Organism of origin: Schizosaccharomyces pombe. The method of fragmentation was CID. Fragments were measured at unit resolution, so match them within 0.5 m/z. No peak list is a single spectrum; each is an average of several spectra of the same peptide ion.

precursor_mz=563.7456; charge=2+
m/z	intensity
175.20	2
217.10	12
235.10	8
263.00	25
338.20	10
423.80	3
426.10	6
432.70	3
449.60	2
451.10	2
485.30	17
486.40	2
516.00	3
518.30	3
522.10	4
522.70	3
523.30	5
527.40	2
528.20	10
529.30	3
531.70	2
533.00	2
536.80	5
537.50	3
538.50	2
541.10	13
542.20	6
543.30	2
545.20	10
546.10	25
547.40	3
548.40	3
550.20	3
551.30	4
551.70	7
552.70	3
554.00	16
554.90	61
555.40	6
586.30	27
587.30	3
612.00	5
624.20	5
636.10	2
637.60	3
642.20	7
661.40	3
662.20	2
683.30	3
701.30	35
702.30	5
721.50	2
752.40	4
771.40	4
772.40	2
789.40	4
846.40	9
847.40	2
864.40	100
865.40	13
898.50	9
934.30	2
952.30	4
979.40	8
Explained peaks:
- y1, 175.20
- y2, 338.20
- y3, 485.30
- y4, 586.30
- y5, 701.30
- y6, 864.40
- y6 2+, 432.70
- y7, 979.40
- b2, 263.00
- b3, 426.10
- b4, 541.10
- b5, 642.20
- b6, 789.40
- b7, 952.30
- y5-H2O, 683.30
- y6-H2O, 846.40
- b5-H2O, 624.20
- b7-H2O, 934.30
- a2, 235.10
- precursor-H2O 2+, 554.90
- y3 M+1, 486.40
- y4 M+1, 587.30
- y5 M+1, 702.30
- y6 M+1, 865.40
Ranking: {"FDYDTFYR": 0.99}
Modifications: none | Bonds covered: 7 of 7